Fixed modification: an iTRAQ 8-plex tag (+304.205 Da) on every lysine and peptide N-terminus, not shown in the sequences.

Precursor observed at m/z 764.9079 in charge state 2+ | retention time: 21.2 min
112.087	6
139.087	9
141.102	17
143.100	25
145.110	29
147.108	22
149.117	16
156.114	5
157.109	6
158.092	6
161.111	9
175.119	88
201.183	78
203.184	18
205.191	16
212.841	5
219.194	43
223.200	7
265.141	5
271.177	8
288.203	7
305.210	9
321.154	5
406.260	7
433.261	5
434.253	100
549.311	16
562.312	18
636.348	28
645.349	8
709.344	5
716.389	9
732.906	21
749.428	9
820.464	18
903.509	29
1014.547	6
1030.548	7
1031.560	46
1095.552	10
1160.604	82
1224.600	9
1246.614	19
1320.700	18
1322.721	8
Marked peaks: y1 at 175.119 | y2 at 288.203 | y5 at 549.311 | y6 at 636.348 | y7 at 749.428 | y8 at 820.464 | y10 at 1095.552 | b1 at 434.253 | b2 at 562.312 | b3 at 709.344 | y1-H2O at 157.109 | y1-NH3 at 158.092 | y2-NH3 at 271.177 | y10-CH4SO at 1031.560 | b3-CH4SO at 645.349 | b4-CH4SO at 716.389 | b8-CH4SO at 1030.548 | b9-NH3 at 1224.600 | a1 at 406.260 | p-CH4SO²⁺ at 732.906 | immonium R-NH3 at 112.087 | cleaved tag at 305.210
Possible peptides:
1. EQM(ox)AISGGFIR - 0.99
Mods: oxidation on M3
Calculated mass: 1527.8022 Da
Error: -0.6 ppm
Intensity explained: 48%
Measured neutral mass: 1527.801 Da
Residues the ladder does not order: G7-F9

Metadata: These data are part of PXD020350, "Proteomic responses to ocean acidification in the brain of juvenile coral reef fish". Organism(s): Acanthochromis polyacanthus. Protein cleavage by trypsin. Instrument used: Q Exactive HF.